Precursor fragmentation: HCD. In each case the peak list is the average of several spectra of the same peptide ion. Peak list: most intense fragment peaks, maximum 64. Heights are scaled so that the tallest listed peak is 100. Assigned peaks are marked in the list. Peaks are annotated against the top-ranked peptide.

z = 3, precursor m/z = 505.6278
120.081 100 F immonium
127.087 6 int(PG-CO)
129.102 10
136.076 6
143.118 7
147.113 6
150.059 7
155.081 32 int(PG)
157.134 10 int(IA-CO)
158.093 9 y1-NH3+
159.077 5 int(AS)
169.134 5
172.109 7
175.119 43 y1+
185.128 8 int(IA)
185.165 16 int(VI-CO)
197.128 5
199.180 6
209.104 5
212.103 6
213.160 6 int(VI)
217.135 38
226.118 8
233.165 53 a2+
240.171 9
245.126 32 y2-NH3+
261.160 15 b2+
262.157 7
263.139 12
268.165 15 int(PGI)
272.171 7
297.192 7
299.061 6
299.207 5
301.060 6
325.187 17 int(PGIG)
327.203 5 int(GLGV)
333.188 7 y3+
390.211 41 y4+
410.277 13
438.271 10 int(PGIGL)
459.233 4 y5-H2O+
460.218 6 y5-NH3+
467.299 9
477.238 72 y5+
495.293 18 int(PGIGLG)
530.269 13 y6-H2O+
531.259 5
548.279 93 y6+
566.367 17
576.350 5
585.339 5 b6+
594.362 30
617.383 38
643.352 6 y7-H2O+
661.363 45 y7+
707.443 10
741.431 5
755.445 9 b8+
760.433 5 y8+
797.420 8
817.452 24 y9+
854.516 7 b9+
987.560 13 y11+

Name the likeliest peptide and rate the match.
IFPGIGLGVIASGASR
Confidence in the match: 99%
Other contenders: none